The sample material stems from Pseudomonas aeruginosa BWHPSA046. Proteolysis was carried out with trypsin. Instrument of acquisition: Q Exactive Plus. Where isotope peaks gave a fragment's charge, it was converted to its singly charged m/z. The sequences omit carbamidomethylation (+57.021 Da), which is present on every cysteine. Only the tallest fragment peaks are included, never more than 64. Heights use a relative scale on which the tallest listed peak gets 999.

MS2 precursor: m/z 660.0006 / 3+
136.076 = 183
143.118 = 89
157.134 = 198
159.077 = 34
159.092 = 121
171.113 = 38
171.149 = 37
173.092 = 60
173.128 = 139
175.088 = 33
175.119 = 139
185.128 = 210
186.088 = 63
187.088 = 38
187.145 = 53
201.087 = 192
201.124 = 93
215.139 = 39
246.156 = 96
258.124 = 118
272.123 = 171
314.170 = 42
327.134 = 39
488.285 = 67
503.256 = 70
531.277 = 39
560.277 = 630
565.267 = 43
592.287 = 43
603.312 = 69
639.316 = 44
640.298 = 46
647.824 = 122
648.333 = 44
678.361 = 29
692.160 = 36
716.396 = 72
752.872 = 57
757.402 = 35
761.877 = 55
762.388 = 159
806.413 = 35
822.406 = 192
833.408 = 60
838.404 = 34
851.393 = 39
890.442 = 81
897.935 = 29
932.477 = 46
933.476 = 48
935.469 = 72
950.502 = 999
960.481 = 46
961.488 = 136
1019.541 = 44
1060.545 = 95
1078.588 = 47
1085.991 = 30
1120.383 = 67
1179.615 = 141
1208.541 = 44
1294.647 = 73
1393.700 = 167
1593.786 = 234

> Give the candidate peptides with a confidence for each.
1. LAEAAEVDTQPHLDAIER (0.99)

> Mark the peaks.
{"175.119": "y1", "488.285": "y4", "603.312": "y5", "716.396": "y6", "950.502": "y8", "1179.615": "y10", "1294.647": "y11", "647.824": "y11 2+", "1393.700": "y12", "761.877": "y13 2+", "1593.786": "y14", "185.128": "b2", "314.170": "b3", "932.477": "y8-H2O", "933.476": "y8-NH3", "1060.545": "y9-H2O", "531.277": "y9-NH3 2+", "639.316": "y11-NH3 2+", "752.872": "y13-H2O 2+", "157.134": "a2", "173.092": "internal-AE-CO", "201.087": "internal-AE", "272.123": "internal-AEA"}

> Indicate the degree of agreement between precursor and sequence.
With a calculated m/z of 660.0007, the error comes to -0.2 ppm.

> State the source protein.
Uncharacterized protein (IPC1295_20225, A0A069Q443), residues 744 to 761 (not unique: other genes encoding it, 8).